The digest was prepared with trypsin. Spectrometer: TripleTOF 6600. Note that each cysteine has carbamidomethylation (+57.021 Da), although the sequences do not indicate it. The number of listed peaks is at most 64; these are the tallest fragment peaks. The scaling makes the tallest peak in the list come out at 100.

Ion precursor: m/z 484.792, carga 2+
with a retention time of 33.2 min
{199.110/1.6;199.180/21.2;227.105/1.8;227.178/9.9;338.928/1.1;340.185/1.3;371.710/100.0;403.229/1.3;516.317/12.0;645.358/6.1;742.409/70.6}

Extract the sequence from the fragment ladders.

With a charge of 2+, the precursor at m/z 484.792 amounts to 967.569 Da as a neutral molecule.

From a start of water plus a proton (19.018), the y ions read from the C-terminal end:
y? 403.229: +384.211 = a gap, left open
y? 516.317: +113.088 = L/I
y? 645.358: +129.041 = E
y? 742.409: +97.051 = P
Gap from the last y ion to MH+: 226.17 = a gap consistent with L/I + L/I

What the steps support is [226.17 Da]PEL[384.211 Da]; they leave the rest open. L stands for leucine or isoleucine, which have the same mass.

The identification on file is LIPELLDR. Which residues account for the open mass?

The gap of 226.17 is LI, calculated 226.168.
The gap of 384.211 is LDR, calculated 384.212.
Its calculated mass is 967.570 Da, and the precursor gives 967.569.

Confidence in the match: 99%
What each peak is:
199.11  internal-PE-CO
199.18  a2
227.11  internal-PE
227.18  b2
340.19  internal-IPE
371.71  y6 2+
403.23  y3
516.32  y4
645.36  y5
742.41  y6